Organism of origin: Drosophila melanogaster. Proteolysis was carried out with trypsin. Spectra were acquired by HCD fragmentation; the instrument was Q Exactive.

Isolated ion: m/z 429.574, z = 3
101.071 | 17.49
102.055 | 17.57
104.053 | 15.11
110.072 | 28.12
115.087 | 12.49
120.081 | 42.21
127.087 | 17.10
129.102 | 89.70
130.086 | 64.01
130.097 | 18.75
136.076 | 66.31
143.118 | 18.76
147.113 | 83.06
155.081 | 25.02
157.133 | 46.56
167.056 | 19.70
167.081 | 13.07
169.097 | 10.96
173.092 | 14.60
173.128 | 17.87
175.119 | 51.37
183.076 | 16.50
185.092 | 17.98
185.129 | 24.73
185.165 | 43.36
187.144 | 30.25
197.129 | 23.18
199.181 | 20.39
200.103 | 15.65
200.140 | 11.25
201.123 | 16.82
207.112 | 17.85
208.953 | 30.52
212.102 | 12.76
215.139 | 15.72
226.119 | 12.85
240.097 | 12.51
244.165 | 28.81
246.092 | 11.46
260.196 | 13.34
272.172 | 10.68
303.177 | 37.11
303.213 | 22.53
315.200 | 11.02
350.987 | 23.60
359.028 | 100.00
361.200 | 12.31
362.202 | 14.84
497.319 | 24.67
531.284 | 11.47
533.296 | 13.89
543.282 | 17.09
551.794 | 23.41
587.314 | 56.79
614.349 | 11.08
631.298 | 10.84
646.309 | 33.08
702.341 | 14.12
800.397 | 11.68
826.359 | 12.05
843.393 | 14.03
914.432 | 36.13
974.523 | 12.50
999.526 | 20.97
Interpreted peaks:
101.071 → immonium Q
102.055 → immonium E
129.102 → y1-H2O
130.086 → y1-NH3
147.113 → y1
157.133 → a2
185.129 → b2
260.196 → y2
543.282 → y9-NH3 2+
551.794 → y9 2+
587.314 → y10 2+
974.523 → y8
Top hit: IAQSLRDENIK
Assignment confidence: firm, 99%
Other candidates: none found
Modified residues: none
Elemental formula: C54H95N17O19
Calculated monoisotopic mass: 1285.6990 Da
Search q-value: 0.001